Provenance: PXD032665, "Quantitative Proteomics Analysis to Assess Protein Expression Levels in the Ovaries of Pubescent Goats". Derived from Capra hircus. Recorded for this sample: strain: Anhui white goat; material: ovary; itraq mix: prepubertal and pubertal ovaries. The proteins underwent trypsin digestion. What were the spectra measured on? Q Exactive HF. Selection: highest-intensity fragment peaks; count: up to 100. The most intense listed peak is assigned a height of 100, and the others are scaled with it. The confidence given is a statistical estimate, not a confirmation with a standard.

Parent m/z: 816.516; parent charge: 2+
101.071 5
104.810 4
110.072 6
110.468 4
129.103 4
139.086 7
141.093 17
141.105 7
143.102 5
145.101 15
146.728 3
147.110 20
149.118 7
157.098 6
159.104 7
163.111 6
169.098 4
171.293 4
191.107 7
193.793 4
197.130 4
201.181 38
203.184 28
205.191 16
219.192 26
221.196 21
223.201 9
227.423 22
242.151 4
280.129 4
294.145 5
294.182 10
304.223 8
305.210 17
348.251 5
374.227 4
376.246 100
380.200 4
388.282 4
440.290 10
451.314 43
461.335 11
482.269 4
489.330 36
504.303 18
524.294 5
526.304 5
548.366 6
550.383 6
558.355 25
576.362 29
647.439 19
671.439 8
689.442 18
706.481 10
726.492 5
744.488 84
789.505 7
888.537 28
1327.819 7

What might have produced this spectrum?
1. [+304.2054]-ALSLQAPPVK[+304.2054] (prob. 99%)

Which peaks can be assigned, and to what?
ion	m/z
immonium Q	101.071
int AP	169.098
tag ion	305.210
a1	348.251
b1	376.246
y1	451.314
a2	461.335
b2	489.330
a3	548.366
y2	550.383
b3-H2O	558.355
b3	576.362
y3	647.439
b4-H2O	671.439
b4	689.442
y4	744.488
b6	888.537